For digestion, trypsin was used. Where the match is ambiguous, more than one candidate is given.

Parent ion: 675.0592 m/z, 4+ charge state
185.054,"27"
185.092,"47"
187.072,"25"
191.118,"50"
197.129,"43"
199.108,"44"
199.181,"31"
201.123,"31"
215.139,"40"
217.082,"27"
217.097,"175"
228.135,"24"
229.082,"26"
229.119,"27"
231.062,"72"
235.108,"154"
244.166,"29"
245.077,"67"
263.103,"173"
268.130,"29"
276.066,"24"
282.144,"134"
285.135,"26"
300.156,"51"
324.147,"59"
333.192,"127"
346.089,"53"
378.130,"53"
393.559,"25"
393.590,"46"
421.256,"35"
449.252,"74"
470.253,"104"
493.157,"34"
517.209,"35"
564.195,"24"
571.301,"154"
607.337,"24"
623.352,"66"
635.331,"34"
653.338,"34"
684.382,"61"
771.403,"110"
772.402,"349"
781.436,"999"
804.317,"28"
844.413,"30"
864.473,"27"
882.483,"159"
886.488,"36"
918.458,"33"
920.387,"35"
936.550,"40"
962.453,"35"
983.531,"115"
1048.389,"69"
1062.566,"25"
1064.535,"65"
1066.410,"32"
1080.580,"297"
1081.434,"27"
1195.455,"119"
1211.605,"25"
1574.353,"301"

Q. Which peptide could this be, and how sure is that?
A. {"FDDDADC(cam)KVEFSTSPTTPLTHWK": "99%"}

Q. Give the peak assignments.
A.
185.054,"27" [none]
185.092,"47" [internal-SP]
187.072,"25" [internal-DA]
191.118,"50" [none]
197.129,"43" [internal-LT-H2O]
199.108,"44" [internal-PT]
199.181,"31" [none]
201.123,"31" [internal-VE-CO]
215.139,"40" [internal-LT]
217.082,"27" [none]
217.097,"175" [none]
228.135,"24" [none]
229.082,"26" [none]
229.119,"27" [internal-VE]
231.062,"72" [internal-DD]
235.108,"154" [a2]
244.166,"29" [none]
245.077,"67" [none]
263.103,"173" [b2]
268.130,"29" [none]
276.066,"24" [internal-DC(cam)]
282.144,"134" [internal-PTT-H2O]
285.135,"26" [none]
300.156,"51" [internal-PTT]
324.147,"59" [internal-HW]
333.192,"127" [y2]
346.089,"53" [internal-DDD]
378.130,"53" [b3]
393.559,"25" [none]
393.590,"46" [none]
421.256,"35" [none]
449.252,"74" [internal-PLTH]
470.253,"104" [y3]
493.157,"34" [b4]
517.209,"35" [none]
564.195,"24" [b5]
571.301,"154" [y4]
607.337,"24" [none]
623.352,"66" [none]
635.331,"34" [internal-PLTHW]
653.338,"34" [none]
684.382,"61" [y5]
771.403,"110" [none]
772.402,"349" [none]
781.436,"999" [y6]
804.317,"28" [none]
844.413,"30" [none]
864.473,"27" [y7-H2O]
882.483,"159" [y7]
886.488,"36" [none]
918.458,"33" [none]
920.387,"35" [none]
936.550,"40" [none]
962.453,"35" [none]
983.531,"115" [y8]
1048.389,"69" [none]
1062.566,"25" [y9-H2O]
1064.535,"65" [none]
1066.410,"32" [b9]
1080.580,"297" [y9]
1081.434,"27" [none]
1195.455,"119" [b10]
1211.605,"25" [none]
1574.353,"301" [none]

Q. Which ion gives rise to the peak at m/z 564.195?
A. At m/z 564.195 the ion is b5, which denotes the first 5 residues (FDDDA), charge 1+.

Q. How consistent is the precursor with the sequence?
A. From the calculated m/z, 675.0589, an error of +0.5 ppm follows.

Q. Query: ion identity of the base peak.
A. m/z 781.436 is y6: the last 6 residues (PLTHWK), charge 1+.